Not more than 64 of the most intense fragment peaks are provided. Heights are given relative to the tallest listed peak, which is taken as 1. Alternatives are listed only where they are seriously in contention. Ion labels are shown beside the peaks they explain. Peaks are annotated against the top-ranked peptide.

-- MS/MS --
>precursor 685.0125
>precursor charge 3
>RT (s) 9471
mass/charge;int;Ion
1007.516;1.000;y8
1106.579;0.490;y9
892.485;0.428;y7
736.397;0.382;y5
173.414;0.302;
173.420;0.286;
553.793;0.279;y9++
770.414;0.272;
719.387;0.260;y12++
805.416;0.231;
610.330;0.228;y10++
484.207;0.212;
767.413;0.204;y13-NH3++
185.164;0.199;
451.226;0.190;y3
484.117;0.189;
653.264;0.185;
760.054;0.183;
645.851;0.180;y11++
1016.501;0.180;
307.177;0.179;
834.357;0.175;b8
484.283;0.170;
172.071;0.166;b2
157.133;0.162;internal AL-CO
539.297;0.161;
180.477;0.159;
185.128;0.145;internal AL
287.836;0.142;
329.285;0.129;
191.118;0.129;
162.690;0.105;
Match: GNDDTLFALVDGVVK[+58.0055]FER
Confidence: likely
Close rivals: none
Precursor neutral mass: 2052.016 Da

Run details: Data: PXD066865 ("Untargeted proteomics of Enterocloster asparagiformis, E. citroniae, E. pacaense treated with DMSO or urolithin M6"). Recorded for this sample: material: cell lysate; treatment: vehicle (DMSO); time: 4 h. Digested with trypsin. The instrument used was Orbitrap Fusion.